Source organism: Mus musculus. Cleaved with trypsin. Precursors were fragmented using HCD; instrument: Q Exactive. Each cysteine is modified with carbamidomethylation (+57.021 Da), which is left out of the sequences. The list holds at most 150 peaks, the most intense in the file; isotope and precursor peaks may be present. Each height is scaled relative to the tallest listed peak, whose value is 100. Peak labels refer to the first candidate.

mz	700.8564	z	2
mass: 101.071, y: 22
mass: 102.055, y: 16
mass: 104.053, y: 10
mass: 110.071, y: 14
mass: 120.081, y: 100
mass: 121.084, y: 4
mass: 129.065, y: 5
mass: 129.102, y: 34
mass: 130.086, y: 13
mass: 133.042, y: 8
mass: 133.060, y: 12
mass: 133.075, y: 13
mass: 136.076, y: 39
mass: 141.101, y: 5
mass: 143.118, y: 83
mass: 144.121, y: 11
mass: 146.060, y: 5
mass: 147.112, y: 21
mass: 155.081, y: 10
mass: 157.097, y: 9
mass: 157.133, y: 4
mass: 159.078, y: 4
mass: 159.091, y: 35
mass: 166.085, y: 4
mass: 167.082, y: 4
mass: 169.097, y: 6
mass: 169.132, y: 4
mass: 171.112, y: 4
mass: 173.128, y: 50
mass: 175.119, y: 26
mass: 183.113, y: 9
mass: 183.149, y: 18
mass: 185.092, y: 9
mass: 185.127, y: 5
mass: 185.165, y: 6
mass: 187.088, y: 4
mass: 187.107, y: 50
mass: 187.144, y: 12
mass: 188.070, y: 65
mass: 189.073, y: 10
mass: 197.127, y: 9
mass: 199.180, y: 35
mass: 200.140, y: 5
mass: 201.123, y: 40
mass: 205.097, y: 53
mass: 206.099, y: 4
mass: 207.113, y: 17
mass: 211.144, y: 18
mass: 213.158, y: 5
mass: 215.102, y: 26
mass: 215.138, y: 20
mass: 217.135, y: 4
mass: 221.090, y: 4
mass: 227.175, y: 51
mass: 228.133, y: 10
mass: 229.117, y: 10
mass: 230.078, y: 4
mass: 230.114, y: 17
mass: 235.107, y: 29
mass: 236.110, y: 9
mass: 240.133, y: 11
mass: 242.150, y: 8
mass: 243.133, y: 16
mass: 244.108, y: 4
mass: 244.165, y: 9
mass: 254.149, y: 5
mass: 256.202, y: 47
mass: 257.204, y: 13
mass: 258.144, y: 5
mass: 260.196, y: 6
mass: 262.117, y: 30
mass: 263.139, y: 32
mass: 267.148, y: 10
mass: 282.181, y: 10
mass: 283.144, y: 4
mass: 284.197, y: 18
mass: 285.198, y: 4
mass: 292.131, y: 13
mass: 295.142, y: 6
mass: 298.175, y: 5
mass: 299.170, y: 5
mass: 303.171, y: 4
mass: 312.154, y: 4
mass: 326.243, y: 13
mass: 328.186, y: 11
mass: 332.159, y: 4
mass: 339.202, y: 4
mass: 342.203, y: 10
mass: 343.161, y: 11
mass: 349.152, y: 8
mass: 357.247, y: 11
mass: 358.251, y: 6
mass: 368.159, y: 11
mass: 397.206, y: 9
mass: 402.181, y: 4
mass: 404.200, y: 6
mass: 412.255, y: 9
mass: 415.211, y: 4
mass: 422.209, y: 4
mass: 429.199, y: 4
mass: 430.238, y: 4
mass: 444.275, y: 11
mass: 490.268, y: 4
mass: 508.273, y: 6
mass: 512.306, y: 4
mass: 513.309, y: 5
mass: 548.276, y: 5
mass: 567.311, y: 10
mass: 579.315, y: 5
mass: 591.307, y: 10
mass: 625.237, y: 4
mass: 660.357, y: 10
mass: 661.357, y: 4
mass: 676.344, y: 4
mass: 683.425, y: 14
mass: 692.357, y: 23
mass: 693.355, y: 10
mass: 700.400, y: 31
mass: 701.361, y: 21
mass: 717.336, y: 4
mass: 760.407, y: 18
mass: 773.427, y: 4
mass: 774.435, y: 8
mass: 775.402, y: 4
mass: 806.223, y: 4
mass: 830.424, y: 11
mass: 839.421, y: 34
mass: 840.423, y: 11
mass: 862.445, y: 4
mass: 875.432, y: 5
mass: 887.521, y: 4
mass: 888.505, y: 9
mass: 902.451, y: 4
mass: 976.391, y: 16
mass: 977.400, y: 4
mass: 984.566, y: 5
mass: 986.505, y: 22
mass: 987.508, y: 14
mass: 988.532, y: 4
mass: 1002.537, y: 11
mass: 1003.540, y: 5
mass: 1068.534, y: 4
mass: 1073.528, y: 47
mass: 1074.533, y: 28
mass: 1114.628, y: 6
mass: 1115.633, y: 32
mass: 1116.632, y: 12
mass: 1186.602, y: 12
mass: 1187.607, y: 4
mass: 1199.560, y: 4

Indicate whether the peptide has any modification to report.
No modifications to list.

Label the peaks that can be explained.
m/z 120.081: imm(F)
m/z 187.107: a2
m/z 1073.528: y9
m/z 839.421: y7
m/z 1074.533: y9+i
m/z 175.119: y1
m/z 215.102: b2
m/z 692.357: y6
m/z 986.505: y8
m/z 102.055: imm(E)
m/z 987.508: y8+i
m/z 1186.602: y10
m/z 840.423: y7+i
m/z 328.186: b3
m/z 591.307: y5
m/z 693.355: y6+i
m/z 397.206: b4-H2O
m/z 121.084: imm(F)+i
m/z 490.268: y4
m/z 415.211: b4
m/z 1187.607: y10+i

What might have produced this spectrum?
1) DVISFFTTSVER (prob. 0.99)